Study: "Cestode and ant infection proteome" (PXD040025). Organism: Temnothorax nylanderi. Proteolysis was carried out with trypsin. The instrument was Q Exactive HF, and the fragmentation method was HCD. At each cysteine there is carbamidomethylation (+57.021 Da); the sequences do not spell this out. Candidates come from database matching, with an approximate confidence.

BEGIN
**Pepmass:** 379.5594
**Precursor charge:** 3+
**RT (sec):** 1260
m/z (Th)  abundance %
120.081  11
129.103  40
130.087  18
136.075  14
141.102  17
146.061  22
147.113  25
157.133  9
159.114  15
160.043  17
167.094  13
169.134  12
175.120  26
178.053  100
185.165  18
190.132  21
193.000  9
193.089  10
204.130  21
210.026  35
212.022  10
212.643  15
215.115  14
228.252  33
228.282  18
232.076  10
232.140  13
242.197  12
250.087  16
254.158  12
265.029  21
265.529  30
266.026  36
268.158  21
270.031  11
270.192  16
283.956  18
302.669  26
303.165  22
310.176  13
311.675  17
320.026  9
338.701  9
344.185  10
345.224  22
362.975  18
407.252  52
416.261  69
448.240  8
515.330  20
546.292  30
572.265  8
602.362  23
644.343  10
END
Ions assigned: 175.120 [y1 +R] | 232.140 [y2 +G] | 345.224 [y3 +I] | 416.261 [y4 +A] | 515.330 [y5 +V] | 602.362 [y6 +S] | 270.192 [b2 +RI] | 407.252 [b3 +H] | 204.130 [b3(2+)] | 268.158 [b4(2+) +Q] | 311.675 [b5(2+) +S] | 215.115 [y2-NH3] | 302.669 [b5-H2O(2+)] | 303.165 [b5-NH3(2+)] | 242.197 [a2]
Candidate: RIHQSVAIGR
Confidence: firm, 99%
Calculated monoisotopic mass: 1135.6574 Da
Matched intensity: 33%
Cleavages seen: 8 of 9
Measured neutral mass: 1135.656 Da